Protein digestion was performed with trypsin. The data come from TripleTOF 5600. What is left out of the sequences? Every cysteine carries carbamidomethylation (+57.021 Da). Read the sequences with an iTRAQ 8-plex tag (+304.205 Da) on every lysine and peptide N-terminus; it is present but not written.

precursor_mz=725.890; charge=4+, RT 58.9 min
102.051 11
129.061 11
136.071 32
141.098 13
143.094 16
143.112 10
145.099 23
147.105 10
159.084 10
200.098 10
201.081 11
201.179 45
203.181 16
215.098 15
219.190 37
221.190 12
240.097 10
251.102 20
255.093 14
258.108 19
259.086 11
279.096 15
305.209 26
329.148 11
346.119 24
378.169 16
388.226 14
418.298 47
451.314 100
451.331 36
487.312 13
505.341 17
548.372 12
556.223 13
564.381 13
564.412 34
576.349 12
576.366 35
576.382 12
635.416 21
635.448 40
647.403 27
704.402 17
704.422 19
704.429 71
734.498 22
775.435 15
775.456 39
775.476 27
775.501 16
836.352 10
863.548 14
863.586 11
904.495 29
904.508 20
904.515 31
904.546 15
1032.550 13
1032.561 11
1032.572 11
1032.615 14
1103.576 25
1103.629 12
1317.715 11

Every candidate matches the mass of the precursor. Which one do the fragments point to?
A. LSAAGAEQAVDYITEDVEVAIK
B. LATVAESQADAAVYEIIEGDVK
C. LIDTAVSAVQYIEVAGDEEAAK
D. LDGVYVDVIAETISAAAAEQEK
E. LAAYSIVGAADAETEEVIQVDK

Choice A (LSAAGAEQAVDYITEDVEVAIK). Matched b and y ions by option: 13 for A, 2 for B, 2 for C, 2 for D and 2 for E.

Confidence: 0.99
Assigned peaks:
451.314  y1
564.412  y2
635.448  y3
734.498  y4
863.548  y5
418.298  b1
576.366  b3
647.403  b4
704.422  b5
775.456  b6
904.508  b7
1032.561  b8
1317.715  b11
487.312  b2-H2O
548.372  a3
240.097  int. GAE-H2O
258.108  int. GAE
329.148  int. AEQ
378.169  int. VDY